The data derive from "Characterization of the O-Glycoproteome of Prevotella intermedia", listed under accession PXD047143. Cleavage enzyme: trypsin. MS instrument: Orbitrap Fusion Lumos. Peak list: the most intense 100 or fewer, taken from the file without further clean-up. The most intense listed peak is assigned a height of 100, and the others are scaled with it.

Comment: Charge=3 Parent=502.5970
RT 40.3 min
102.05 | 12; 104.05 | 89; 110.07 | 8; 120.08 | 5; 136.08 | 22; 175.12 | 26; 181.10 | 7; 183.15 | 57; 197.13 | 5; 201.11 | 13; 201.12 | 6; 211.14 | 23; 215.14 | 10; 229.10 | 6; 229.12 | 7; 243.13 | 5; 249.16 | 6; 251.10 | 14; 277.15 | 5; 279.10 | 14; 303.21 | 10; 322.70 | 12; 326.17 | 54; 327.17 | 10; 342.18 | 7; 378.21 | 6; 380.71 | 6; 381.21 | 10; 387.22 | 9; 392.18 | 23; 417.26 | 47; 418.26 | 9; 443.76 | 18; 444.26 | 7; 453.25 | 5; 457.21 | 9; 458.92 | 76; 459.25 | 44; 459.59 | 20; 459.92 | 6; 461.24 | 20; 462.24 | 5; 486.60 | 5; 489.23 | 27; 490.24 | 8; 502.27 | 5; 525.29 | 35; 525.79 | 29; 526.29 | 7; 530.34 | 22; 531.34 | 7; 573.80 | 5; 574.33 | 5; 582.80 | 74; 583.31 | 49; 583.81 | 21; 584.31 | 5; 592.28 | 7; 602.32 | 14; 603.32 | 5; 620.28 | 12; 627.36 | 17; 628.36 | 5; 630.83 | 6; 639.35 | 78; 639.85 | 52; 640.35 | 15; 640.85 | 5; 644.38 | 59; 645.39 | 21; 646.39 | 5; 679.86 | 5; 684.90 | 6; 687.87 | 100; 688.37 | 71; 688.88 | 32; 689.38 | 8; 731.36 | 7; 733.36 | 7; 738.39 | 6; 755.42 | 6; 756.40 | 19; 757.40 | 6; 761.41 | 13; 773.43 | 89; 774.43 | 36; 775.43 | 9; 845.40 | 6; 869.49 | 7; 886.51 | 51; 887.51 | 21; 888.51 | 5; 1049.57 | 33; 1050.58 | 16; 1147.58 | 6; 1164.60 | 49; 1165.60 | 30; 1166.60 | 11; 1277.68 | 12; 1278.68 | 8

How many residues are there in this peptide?
It contains 12 residues.

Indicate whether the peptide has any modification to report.
No.

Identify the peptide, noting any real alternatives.
MPLDYLENINKR
Confidence in the match: 99%
Alternative assignments: none close

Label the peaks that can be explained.
  175.12 y1
  303.21 y2
  417.26 y3
  530.34 y4
  644.38 y5
  322.70 y5++
  773.43 y6
  387.22 y6++
  886.51 y7
  443.76 y7++
  1049.57 y8
  525.29 y8++
  1164.60 y9
  582.80 y9++
  1277.68 y10
  639.35 y10++
  687.87 y11++
  458.92 y11+++
  229.10 b2
  342.18 b3
  457.21 b4
  620.28 b5
  733.36 b6
  627.36 y5-NH3
  755.42 y6-H2O
  756.40 y6-NH3
  378.21 y6-H2O++
  869.49 y7-NH3
  1147.58 y9-NH3
  573.80 y9-H2O++
  630.83 y10-NH3++
  201.11 a2
  592.28 a5
  183.15 int. PL-CO
  201.12 int. LD-CO
  211.14 int. PL
  215.14 int. LE-CO
  229.12 int. LD
  243.13 int. LE
  249.16 int. YL-CO
  251.10 int. DY-CO
  277.15 int. YL
  279.10 int. DY
  326.17 int. PLD
  392.18 int. LDY
  489.23 int. PLDY
  602.32 int. PLDYL
  731.36 int. PLDYLE
  102.05 Imm-E
  104.05 Imm-M
  136.08 Imm-Y
  327.17 int. PLD isotope
  418.26 y3 isotope
  444.26 y7++ isotope
  459.25 y11+++ isotope
  459.59 y11+++ 2nd isotope
  459.92 y11+++ 3rd isotope
  490.24 int. PLDY isotope
  525.79 y8++ isotope
  526.29 y8++ 2nd isotope
  531.34 y4 isotope
  583.31 y9++ isotope
  583.81 y9++ 2nd isotope
  584.31 y9++ 3rd isotope
  603.32 int. PLDYL isotope
  628.36 y5-NH3 isotope
  639.85 y10++ isotope
  640.35 y10++ 2nd isotope
  640.85 y10++ 3rd isotope
  645.39 y5 isotope
  646.39 y5 2nd isotope
  688.37 y11++ isotope
  688.88 y11++ 2nd isotope
  689.38 y11++ 3rd isotope
  757.40 y6-NH3 isotope
  774.43 y6 isotope
  775.43 y6 2nd isotope
  887.51 y7 isotope
  888.51 y7 2nd isotope
  1050.58 y8 isotope
  1165.60 y9 isotope
  1166.60 y9 2nd isotope
  1278.68 y10 isotope